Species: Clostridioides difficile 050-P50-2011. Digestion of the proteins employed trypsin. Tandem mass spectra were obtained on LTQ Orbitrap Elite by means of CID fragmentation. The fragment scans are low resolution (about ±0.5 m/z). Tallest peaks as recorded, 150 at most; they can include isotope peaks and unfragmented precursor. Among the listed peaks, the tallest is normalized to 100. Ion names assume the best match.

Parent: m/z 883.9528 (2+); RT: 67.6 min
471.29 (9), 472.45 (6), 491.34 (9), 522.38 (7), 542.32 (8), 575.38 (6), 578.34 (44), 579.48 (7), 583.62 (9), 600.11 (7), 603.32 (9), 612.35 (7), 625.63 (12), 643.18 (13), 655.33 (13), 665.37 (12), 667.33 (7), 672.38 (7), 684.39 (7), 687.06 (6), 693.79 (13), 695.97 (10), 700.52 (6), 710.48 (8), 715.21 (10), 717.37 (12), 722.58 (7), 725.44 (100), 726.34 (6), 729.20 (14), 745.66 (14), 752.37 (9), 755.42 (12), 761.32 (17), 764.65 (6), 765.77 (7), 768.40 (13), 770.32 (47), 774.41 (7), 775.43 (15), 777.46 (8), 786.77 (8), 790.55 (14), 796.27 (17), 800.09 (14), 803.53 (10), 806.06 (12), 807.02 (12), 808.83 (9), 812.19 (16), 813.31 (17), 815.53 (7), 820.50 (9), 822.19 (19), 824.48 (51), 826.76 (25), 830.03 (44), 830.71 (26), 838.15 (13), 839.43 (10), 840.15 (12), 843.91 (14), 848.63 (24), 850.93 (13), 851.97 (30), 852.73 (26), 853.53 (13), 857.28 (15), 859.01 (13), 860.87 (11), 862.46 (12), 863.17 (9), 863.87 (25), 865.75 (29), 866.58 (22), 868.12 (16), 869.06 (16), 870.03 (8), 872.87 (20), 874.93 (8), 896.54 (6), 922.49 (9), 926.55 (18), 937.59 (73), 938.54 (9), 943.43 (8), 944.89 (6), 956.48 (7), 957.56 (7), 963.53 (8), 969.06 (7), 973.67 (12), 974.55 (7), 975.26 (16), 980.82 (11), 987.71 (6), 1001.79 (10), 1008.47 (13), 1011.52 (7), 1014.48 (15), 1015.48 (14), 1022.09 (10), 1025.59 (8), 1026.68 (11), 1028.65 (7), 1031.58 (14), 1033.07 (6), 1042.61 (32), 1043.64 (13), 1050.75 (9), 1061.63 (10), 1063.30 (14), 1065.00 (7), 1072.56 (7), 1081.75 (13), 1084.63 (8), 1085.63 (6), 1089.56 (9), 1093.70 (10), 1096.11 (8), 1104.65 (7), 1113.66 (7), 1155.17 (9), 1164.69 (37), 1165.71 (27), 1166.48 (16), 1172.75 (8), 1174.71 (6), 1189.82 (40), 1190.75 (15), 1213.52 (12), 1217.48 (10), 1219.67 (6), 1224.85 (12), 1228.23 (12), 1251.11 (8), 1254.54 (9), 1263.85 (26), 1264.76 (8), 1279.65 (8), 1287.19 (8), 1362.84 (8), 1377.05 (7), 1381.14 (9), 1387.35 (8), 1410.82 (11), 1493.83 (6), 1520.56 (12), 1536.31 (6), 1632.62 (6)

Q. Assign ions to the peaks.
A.
m/z 491.34: y4
m/z 575.38: a5
m/z 578.34: y5
m/z 579.48: y5 isotope
m/z 603.32: b5
m/z 717.37: b6
m/z 725.44: y6
m/z 726.34: y6 isotope
m/z 770.32: y13 2+
m/z 824.48: y7
m/z 926.55: b8-NH3
m/z 937.59: y8
m/z 938.54: y8 isotope
m/z 1025.59: b9-NH3
m/z 1042.61: b9
m/z 1043.64: b9 isotope
m/z 1050.75: y9
m/z 1164.69: y10
m/z 1165.71: y10 isotope
m/z 1189.82: b10
m/z 1190.75: b10 isotope
m/z 1263.85: y11
m/z 1264.76: y11 isotope
m/z 1410.82: y12

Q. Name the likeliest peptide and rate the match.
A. IDQM(ox)VNILVFSTDQK
Probability: 99%

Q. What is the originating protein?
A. ABC transporter permease (SAMEA1710456_00782, A0AAX3GWS4), residues 244 to 258 (other genes whose proteins hold it: 2).

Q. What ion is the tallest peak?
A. The ion y6 gives the peak at m/z 725.44; it corresponds to the last 6 residues (FSTDQK), charge 1+.

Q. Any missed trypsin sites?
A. Missed sites: 0.

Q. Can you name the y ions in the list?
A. y4, y5, y6, y7, y8, y9, y10, y11, y12 and y13.